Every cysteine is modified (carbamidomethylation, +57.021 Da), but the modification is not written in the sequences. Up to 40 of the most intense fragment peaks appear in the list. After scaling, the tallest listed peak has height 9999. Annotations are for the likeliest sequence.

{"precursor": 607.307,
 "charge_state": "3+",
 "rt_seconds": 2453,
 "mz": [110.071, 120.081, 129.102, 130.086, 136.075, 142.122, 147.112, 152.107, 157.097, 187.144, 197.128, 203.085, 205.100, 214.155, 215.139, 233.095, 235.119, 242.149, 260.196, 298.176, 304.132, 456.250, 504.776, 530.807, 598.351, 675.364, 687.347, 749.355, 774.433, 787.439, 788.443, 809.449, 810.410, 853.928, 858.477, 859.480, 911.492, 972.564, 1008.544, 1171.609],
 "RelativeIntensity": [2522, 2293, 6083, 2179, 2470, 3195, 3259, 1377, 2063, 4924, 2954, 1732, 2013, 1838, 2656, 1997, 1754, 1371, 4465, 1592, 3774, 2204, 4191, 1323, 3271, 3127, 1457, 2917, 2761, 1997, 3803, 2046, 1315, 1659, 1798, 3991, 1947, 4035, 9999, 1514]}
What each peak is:
1008.544 y9
129.102 y1-H2O
187.144 a2
260.196 y2
504.776 y9²⁺
304.132 int(TMA)
147.112 y1
675.364 y6
197.128 b2-H2O
774.433 y7
215.139 b2
110.071 H immonium
136.075 Y immonium
456.250 y8²⁺
130.086 y1-NH3
205.100 int(TM-CO)
233.095 int(TM)
911.492 y8
235.119 int(PH)
203.085 int(MA)
298.176 b3-H2O
1171.609 y10
687.347 y12²⁺
Leading candidate: LTTMAMYPHVTQADLK
Probability: 99%
Mods: none
Chemical formula: C80H130N20O24S2
Intensity explained: 64%
Backbone bonds with an ion: 9 of 15
Source protein: Mitochondrial Rho GTPase 1 (RHOT1, Q8IXI2)
Residues: 573-588
Taxon: Homo sapiens
Observed mass: 1818.899 Da

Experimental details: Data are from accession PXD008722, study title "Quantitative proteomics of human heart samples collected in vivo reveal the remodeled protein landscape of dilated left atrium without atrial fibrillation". Sample from Homo sapiens. The sample: material: right atrium biopsy; clinical group: mitral valve regurgitation; fraction: 3. Protease for the digest: trypsin. The spectra come from Q Exactive, and fragmentation was by HCD.